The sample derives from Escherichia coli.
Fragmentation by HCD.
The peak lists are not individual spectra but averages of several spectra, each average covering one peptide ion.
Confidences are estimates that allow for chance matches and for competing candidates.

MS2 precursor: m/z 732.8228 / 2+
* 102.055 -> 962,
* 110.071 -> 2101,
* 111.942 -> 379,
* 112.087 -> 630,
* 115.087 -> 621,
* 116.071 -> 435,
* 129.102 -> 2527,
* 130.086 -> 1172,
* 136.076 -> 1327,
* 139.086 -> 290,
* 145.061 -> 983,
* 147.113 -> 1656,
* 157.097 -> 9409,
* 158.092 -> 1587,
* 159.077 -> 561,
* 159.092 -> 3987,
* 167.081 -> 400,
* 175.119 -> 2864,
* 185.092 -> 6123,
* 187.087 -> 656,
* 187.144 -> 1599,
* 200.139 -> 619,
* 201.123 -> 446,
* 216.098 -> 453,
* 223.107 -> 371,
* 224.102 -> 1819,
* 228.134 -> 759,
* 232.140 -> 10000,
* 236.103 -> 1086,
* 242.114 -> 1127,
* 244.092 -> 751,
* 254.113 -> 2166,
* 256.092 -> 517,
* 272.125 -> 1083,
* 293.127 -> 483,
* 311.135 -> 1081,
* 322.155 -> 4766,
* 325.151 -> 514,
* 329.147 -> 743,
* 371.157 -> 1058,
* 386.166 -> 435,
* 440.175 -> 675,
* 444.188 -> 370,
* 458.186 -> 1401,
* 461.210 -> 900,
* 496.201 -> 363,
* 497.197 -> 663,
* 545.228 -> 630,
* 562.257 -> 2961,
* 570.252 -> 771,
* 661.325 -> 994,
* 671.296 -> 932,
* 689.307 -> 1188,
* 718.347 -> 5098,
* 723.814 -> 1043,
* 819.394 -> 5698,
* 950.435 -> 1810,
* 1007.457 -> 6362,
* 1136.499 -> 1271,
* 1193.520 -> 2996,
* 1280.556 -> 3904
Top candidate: SPSGEGMTGVTNN[Deamidated]GR
Confidence: very high, 98%
PTMs: deamidation on N13 | Chemical formula: C56H93N19O25S | Monoisotopic mass: 1463.6311 Da | Share of listed intensity explained: 74%
Assignments: 102.055 [imm. E] | 112.087 [imm. R-NH3] | 145.061 [SG internal] | 157.097 [a2] | 158.092 [y1-NH3] | 159.077 [TG internal] | 167.081 [b2-H2O] | 175.119 [y1] | 185.092 [b2] | 201.123 [VT internal] | 216.098 [TN internal] | 224.102 [PSG-H2O internal] | 232.140 [y2] | 242.114 [PSG internal] | 244.092 [GEG internal] | 254.113 [b3-H2O] | 272.125 [b3] | 311.135 [b4-H2O] | 329.147 [b4] | 371.157 [PSGE internal] | 440.175 [b5-H2O] | 444.188 [y4-NH3] | 458.186 [b5] | 461.210 [y4] | 497.197 [b6-H2O] | 545.228 [y5-NH3] | 562.257 [y5] | 661.325 [y6] | 689.307 [y14++] | 718.347 [y7] | 723.814 [prec-H2O++] | 819.394 [y8] | 950.435 [y9] | 1007.457 [y10] | 1136.499 [y11] | 1193.520 [y12] | 1280.556 [y13]